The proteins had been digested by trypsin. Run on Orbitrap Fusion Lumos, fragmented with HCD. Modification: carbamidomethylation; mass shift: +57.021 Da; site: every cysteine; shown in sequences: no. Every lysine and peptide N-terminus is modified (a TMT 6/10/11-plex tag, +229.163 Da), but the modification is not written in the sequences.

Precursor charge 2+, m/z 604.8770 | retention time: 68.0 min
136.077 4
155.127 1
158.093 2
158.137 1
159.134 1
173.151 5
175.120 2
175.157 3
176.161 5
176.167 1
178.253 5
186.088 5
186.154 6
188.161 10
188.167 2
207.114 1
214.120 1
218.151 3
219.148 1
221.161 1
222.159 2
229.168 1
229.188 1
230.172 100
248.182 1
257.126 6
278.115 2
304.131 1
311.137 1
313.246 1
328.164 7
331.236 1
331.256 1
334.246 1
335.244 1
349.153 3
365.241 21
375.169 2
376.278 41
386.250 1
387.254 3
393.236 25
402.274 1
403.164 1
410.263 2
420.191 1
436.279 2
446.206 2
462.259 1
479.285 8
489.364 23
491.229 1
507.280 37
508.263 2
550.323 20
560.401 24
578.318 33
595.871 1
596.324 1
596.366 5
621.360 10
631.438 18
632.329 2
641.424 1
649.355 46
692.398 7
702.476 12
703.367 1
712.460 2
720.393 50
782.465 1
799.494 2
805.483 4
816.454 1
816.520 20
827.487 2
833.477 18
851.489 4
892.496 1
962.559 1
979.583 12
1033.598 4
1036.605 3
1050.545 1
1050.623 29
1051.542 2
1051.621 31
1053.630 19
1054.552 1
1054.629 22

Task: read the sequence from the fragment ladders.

Precursor at m/z 604.8770 and 2+, hence neutral mass 1207.739 Da.

Here is the y series, read from the C-terminus and starting from water plus a proton (19.018):
y1 376.278: +357.260 = K(+229.16)
y2 489.364: +113.086 = L/I
y3 560.401: +71.037 = A
y4 631.438: +71.037 = A
y5 702.476: +71.038 = A
y6 816.520: +114.044 = N
The last y ion falls 392.23 short of MH+, which corresponds to Y with the terminal +229.16

The b series goes from the N-terminus, and its starting value is a proton (1.007):
b1 393.236: +392.229 = Y with the terminal +229.16
b2 507.280: +114.044 = N
b3 578.318: +71.038 = A
b4 649.355: +71.037 = A
b5 720.393: +71.038 = A
b6 833.477: +113.084 = L/I
MH+ - H2O - last b ion: 357.26 = K(+229.16)

YNAAAIK, calculated mass 1207.733 Da, is the peptide that was matched. The steps do not tell L from I, so the letters chosen there are not shown by the ladders.

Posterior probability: 99%
Matched peaks:
- y1+, 376.278
- y2+, 489.364
- y3+, 560.401
- y4+, 631.438
- y5+, 702.476
- y6+, 816.520
- b1+, 393.236
- b2+, 507.280
- b3+, 578.318
- b4+, 649.355
- b5+, 720.393
- b6+, 833.477
- y6-NH3+, 799.494
- b4-NH3+, 632.329
- b5-NH3+, 703.367
- b6-NH3+, 816.454
- a1+, 365.241
- a2+, 479.285
- a3+, 550.323
- a4+, 621.360
- a5+, 692.398
- a6+, 805.483
- parent-H2O++, 595.871
- parent-NH3++, 596.366
- int(NA-CO), 158.093
- int(NA), 186.088
- int(AAA), 214.120
- int(NAA), 257.126
- int(NAAA), 328.164
- immonium Y, 136.077
- cleaved tag, 230.172